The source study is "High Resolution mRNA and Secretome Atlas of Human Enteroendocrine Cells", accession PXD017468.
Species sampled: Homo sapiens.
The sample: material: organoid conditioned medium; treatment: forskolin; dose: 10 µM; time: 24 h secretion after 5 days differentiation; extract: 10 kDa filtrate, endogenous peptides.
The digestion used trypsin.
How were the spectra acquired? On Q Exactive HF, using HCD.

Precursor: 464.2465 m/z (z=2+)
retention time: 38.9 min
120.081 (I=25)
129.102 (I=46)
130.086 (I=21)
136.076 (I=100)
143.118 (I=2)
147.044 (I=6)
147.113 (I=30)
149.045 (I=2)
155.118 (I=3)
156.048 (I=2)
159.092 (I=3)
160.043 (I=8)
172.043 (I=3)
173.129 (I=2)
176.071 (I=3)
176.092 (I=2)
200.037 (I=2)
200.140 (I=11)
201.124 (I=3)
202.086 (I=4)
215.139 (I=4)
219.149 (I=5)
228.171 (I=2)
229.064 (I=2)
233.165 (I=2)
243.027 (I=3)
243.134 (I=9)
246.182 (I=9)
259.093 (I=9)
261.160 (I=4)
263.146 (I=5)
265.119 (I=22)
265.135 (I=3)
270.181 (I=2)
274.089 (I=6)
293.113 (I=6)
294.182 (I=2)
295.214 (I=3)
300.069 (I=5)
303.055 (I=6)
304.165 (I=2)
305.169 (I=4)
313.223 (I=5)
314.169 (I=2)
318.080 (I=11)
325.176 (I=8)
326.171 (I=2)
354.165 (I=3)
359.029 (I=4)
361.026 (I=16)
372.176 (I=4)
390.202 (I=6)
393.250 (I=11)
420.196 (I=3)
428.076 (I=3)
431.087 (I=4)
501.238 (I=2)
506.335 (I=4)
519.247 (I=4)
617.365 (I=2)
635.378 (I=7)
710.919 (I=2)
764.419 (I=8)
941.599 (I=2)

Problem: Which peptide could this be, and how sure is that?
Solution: YEEIFVK
Posterior probability: 99%

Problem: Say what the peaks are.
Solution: 120.081 = imm F; 129.102 = y1-H2O; 130.086 = y1-NH3; 136.076 = imm Y; 147.113 = y1; 215.139 = internal EI-CO; 228.171 = y2-H2O; 233.165 = internal IF-CO; 243.134 = internal EI; 246.182 = y2; 259.093 = internal EE; 261.160 = internal IF; 265.119 = a2; 293.113 = b2; 354.165 = internal EEI-H2O; 372.176 = internal EEI; 390.202 = internal EIF; 393.250 = y3; 506.335 = y4; 519.247 = internal EEIF; 617.365 = y5-H2O; 635.378 = y5; 764.419 = y6

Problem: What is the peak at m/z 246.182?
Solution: You are looking at y2 at m/z 246.182, which corresponds to the last 2 residues (VK), charge 1+.

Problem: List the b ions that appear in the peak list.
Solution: b2.

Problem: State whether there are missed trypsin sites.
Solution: Missed cleavages: none.

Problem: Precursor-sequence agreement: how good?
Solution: Calculated m/z 464.2447 implies an error of +3.8 ppm.